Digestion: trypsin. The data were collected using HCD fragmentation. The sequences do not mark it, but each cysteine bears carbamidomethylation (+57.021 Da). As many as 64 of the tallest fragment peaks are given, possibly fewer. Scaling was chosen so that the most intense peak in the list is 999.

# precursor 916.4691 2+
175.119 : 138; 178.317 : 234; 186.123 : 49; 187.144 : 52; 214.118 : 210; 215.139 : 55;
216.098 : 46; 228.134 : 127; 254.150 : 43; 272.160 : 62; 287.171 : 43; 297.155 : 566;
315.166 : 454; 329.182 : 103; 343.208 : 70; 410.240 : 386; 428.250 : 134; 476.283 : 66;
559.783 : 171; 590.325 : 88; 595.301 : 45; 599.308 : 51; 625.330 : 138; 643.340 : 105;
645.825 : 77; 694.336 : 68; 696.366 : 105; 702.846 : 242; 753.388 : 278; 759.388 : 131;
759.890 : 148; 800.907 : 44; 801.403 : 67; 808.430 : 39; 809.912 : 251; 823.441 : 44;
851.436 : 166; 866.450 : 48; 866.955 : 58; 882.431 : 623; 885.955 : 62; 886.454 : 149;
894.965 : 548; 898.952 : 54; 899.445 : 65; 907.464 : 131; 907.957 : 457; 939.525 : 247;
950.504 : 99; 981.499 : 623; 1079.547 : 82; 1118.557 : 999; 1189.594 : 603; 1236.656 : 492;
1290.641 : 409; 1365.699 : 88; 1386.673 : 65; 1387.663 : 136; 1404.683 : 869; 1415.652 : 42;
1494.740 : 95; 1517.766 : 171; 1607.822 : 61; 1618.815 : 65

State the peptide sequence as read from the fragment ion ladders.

Precursor record: m/z 916.4691 | charge 2+ | neutral mass 1830.924 Da.

y series | from C-terminus | start H2O + H+ (19.018):
y1 175.119: +156.101 = R
y(n) 476.283: +301.164 = an open gap
y(n) 590.325: +114.042 = N
y(n) 753.388: +163.063 = Y
y(n) 882.431: +129.043 = E
y(n) 981.499: +99.068 = V
y(n) 1118.557: +137.058 = H
y(n) 1189.594: +71.037 = A
y(n) 1290.641: +101.047 = T
y(n) 1404.683: +114.042 = N
y(n) 1517.766: +113.083 = L/I
y(n) 1618.815: +101.049 = T
Beyond the last y ion, up to the whole peptide (MH+): 213.12 = tentatively G + R, or N + V, order unknown

b series (read from the N-terminus; start 1.007, a proton):
b2 214.118: +213.111 = tentatively G + R, or N + V, order unknown
b3 315.166: +101.048 = T
b4 428.250: +113.084 = L/I
b6 643.340: +215.090 = tentatively N + T, or Q + S, order unknown
b8 851.436: +208.096 = tentatively A + H, order unknown
b9 950.504: +99.068 = V
b10 1079.547: +129.043 = E

These singly charged ions give only part of the sequence: [gap 213.111]TLNTAHVEYN[gap 301.164]R. L stands for leucine or isoleucine, which have the same mass.

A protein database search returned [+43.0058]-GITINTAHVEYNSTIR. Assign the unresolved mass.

[+43.0058]-GI accounts for the 213.111 gap (calc. 213.111).
STI accounts for the 301.164 gap (calc. 301.164).
The whole peptide comes to 1830.922 Da, against 1830.924 measured.

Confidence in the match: very likely
Peak annotations: 175.119 y1; 186.123 a2; 187.144 int IT-CO; 214.118 b2; 215.139 int IT; 216.098 int NT; 228.134 int IN; 287.171 a3; 297.155 b3-H2O; 315.166 b3; 329.182 int TIN; 410.240 b4-H2O; 428.250 b4; 476.283 y4; 559.783 y9^2+; 590.325 y5; 595.301 y10^2+; 625.330 b6-H2O; 643.340 b6; 645.825 y11^2+; 694.336 y12-NH3^2+; 696.366 b7-H2O; 702.846 y12^2+; 753.388 y6; 759.388 y13^2+; 759.890 y13^2+ M+1; 800.907 y14-H2O^2+; 801.403 y14-NH3^2+; 809.912 y14^2+; 823.441 a8; 851.436 b8; 866.450 y15^2+; 866.955 y15^2+ M+1; 882.431 y7; 907.464 prec-H2O^2+; 907.957 prec-NH3^2+; 950.504 b9; 981.499 y8; 1079.547 b10; 1118.557 y9; 1189.594 y10; 1290.641 y11; 1386.673 y12-H2O; 1387.663 y12-NH3; 1404.683 y12; 1517.766 y13; 1618.815 y14